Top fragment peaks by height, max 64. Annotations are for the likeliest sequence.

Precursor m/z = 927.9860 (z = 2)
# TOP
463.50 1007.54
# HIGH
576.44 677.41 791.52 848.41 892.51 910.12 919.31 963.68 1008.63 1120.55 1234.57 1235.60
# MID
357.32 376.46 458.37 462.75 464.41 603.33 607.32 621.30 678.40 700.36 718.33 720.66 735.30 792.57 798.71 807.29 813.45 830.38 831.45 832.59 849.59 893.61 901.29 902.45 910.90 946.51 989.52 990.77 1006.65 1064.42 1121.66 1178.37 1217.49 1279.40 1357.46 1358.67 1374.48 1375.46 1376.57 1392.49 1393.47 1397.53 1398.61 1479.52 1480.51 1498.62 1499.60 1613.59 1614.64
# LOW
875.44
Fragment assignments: 376.46 is y1+ +K(+229.16) | 463.50 is y2+ +S | 576.44 is y3+ +I | 677.41 is y4+ +T | 791.52 is y5+ +N | 892.51 is y6+ +T | 1007.54 is y7+ +D | 1120.55 is y8+ +L | 1234.57 is y9+ +N | 1397.53 is y10+ +Y | 1498.62 is y11+ +T | 1613.59 is y12+ +D | 807.29 is y12++ | 357.32 is b3+ +LQD | 458.37 is b4+ +T | 621.30 is b5+ +Y | 735.30 is b6+ +N | 848.41 is b7+ +L | 1064.42 is b9+ +DT | 1178.37 is b10+ +N | 1279.40 is b11+ +T | 1392.49 is b12+ +I | 1479.52 is b13+ +S | 875.44 is y6-NH3+ | 989.52 is y7-H2O+ | 603.33 is b5-H2O+ | 718.33 is b6-NH3+ | 830.38 is b7-H2O+ | 831.45 is b7-NH3+ | 946.51 is b8-NH3+ | 919.31 is precursor-H2O++ | 464.41 is y2+ M+1 | 678.40 is y4+ M+1 | 792.57 is y5+ M+1 | 832.59 is b7-NH3+ M+1 | 849.59 is b7+ M+1 | 893.61 is y6+ M+1 | 1008.63 is y7+ M+1 | 1121.66 is y8+ M+1 | 1235.60 is y9+ M+1 | 1393.47 is b12+ M+1 | 1398.61 is y10+ M+1 | 1480.51 is b13+ M+1 | 1499.60 is y11+ M+1 | 1614.64 is y12+ M+1
Assignment: LQDTYNLDTNTISK(+229.16), 0.99
Chemical formula: C77[13C]4H132N19[15N]O29 | Monoisotopic mass: 1853.9574 Da | Error: +0.0 ppm | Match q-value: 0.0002 | From protein: Prolyl 4-hydroxylase subunit alpha-1 (P4ha1, Q60715) | Residues: 137-150 | Protein's organism: Mus musculus | Measured neutral mass: 1853.957 Da

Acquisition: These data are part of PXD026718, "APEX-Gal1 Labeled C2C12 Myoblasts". The sample was taken from Mus musculus. The study looks for cell-surface interaction partners of the glycan binding protein galectin-1 in mouse myoblasts, since these interactions influence myogenic differentiation. A proximity labeling (APEX) galectin-1 construct biotinylated nearby proteins, which were enriched on streptavidin and quantified by TMT-multiplexed LC-MS/MS. Lysate methanol-precipitated, dissolved in urea, reduced with TCEP, alkylated with iodoacetamide, biotinylated proteins enriched on streptavidin beads, trypsin digested, TMT labeled and pooled; EASY PepMap RSLC C18 nanoLC on Orbitrap Fusion Tribrid. Sample conditions: strain: C2C12; material: myoblast cells; treatment: APEX-galectin-1 proximity labeling; extract: streptavidin enrichment of biotinylated proteins. Proteolysis was carried out with trypsin. Which instrument and fragmentation? Orbitrap Fusion and CID. The fragment scans are low resolution (about ±0.5 m/z).